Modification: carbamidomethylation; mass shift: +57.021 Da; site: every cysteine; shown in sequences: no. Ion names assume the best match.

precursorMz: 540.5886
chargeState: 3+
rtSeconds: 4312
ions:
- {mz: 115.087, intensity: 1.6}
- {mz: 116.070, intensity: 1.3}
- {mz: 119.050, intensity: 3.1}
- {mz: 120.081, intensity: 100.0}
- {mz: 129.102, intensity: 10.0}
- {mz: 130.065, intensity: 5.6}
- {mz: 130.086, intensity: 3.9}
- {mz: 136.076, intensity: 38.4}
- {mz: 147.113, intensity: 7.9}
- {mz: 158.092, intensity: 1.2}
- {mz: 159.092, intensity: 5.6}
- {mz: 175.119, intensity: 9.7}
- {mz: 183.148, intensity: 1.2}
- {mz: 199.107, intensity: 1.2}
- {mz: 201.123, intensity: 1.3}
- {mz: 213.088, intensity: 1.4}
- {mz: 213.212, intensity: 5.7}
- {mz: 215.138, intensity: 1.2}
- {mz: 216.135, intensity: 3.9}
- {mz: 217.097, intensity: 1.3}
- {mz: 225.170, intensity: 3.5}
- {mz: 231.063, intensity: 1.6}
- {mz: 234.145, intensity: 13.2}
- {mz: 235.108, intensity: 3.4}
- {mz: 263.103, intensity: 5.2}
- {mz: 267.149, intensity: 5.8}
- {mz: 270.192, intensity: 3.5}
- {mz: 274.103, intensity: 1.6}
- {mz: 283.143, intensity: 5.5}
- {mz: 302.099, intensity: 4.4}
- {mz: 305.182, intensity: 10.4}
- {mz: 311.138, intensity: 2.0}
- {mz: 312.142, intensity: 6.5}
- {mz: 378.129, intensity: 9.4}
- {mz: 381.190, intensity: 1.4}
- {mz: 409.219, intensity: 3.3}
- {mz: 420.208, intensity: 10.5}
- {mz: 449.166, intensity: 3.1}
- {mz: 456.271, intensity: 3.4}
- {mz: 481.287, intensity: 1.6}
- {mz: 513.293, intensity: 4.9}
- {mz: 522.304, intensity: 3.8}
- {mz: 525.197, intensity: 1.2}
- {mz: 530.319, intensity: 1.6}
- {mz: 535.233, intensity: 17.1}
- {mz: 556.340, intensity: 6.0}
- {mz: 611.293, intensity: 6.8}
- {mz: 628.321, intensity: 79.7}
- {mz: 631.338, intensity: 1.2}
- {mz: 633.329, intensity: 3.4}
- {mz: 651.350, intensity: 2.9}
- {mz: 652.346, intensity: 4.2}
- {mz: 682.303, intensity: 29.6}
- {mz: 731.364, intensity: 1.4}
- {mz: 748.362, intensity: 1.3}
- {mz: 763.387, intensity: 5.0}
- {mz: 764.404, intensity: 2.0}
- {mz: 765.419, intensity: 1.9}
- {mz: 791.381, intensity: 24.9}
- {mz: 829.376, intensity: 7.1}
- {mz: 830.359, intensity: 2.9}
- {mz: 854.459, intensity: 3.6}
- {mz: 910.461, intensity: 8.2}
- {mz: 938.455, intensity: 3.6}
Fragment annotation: [(147.113, "y1 +K"), (234.145, "y2 +S"), (305.182, "y3 +A"), (420.208, "y4 +D"), (535.233, "y5 +D"), (682.303, "y6 +F"), (829.376, "y7 +F"), (270.192, "b2 +RL"), (456.271, "b3 +W"), (513.293, "b4 +G"), (628.321, "b5 +D"), (791.381, "b6 +Y"), (938.455, "b7 +F"), (129.102, "y1-H2O"), (130.086, "y1-NH3"), (216.135, "y2-H2O"), (611.293, "b5-NH3"), (763.387, "a6"), (910.461, "a7"), (231.063, "DD internal"), (235.108, "FD-CO internal"), (263.103, "FD internal"), (274.103, "DAS internal"), (283.143, "YF-CO internal"), (302.099, "DDA internal"), (311.138, "YF internal"), (378.129, "FDD internal"), (449.166, "FDDA internal"), (525.197, "FFDD internal"), (120.081, "Imm-F"), (136.076, "Imm-Y"), (159.092, "Imm-W")]
Call: RLWGDYFFDDASK (prob. 99%)
Modified residues: none; Formula: C76H102N18O22; Precursor mass error: +1.5 ppm; Share of listed intensity explained: 82%; Backbone bonds with an ion: 11 of 12; Protein: Tr-type G domain-containing protein (DPMN_107685, A0A9D4K7C8); Location: 248-260; Neutral mass: 1618.744 Da; Order not fixed by the main ion series: R1-L2

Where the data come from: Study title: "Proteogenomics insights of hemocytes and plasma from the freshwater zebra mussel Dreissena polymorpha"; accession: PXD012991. Taxon: Dreissena polymorpha. Proteolytic enzyme: trypsin. The instrument used was Q Exactive.